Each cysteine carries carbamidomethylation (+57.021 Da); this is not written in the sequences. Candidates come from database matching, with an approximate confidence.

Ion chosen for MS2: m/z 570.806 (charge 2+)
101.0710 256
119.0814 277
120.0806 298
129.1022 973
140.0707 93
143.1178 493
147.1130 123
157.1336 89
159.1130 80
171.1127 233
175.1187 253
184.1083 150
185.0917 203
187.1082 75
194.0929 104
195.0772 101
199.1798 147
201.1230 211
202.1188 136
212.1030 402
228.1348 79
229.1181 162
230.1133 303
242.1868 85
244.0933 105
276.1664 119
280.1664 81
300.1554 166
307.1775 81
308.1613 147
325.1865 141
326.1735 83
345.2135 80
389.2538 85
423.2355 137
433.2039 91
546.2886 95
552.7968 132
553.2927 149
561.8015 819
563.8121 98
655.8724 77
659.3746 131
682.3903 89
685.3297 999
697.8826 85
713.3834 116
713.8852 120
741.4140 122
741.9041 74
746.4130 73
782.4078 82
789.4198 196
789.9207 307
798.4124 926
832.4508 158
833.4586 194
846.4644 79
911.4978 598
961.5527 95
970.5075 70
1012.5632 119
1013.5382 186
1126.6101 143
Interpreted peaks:
- 685.33: y5
- 798.41: y6
- 561.80: parent-H2O++
- 911.50: y7
- 212.10: b2-H2O
- 230.11: b2
- 120.08: imm. F
- 101.07: a1
- 175.12: y1
- 201.12: int. ID-CO
- 229.12: int. ID
- 553.29: b5-H2O
- 325.19: b3-H2O
- 423.24: y3
- 202.12: a2
- 276.17: y2
- 326.17: b3-NH3
Putative peptide: QTIIDFFTR (prob. 0.99)
Elemental formula: C53H81N13O15 | Matched intensity: 46% | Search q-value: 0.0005 | Neutral mass: 1139.597 Da | Order taken from the database: Q1-T2, D5-F6

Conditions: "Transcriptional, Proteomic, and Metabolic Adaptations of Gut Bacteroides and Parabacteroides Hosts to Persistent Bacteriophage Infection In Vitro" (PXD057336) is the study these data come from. Protease: trypsin. Acquisition details: instrument Orbitrap Exploris 480, fragmentation HCD.